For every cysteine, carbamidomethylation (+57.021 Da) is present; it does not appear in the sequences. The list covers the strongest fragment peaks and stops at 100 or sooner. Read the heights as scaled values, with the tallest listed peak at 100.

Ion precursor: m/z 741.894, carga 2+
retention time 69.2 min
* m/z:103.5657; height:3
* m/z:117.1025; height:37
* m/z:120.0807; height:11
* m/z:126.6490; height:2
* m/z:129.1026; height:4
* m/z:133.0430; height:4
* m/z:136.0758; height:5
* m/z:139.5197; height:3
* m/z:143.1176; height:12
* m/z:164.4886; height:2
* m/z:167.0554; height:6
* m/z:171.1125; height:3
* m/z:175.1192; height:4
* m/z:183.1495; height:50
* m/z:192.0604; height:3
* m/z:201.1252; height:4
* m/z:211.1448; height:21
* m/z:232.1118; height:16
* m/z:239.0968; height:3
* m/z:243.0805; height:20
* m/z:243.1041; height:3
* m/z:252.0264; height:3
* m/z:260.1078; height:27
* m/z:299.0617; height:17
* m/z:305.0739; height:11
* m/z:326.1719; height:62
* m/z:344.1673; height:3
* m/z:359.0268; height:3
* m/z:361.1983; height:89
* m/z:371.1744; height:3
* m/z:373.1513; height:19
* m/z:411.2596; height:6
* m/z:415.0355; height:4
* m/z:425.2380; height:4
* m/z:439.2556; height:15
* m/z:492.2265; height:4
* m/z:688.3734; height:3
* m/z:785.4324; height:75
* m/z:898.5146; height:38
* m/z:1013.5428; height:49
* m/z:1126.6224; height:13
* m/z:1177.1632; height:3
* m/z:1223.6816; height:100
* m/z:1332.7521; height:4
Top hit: VCPIDLPLVDWR, secure, 99%
Modifications: only the fixed ones
Monoisotopic mass: 1481.7701 Da
Share of listed intensity explained: 74%
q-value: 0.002
Measured neutral mass: 1481.773 Da
Order not shown by the fragments: V1-C2, L8-D10
Annotation: 175.1192: y(1); 361.1983: y(2); 688.3734: y(5); 785.4324: y(6); 898.5146: y(7); 1013.5428: y(8); 1126.6224: y(9); 1223.6816: y(10); 260.1078: b(2); 232.1118: a(2); 183.1495: int PI-CO; 211.1448: int PI; 326.1719: int PID; 371.1744: int CPI; 425.2380: int PLVD; 439.2556: int PIDL; 133.0430: C(cam) immonium

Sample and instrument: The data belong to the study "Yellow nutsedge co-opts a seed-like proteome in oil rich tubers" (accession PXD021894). Sample conditions: organism: Cyperus esculentus var. sativus. Protein digestion was performed with trypsin. Acquisition details: instrument Q Exactive HF, fragmentation HCD.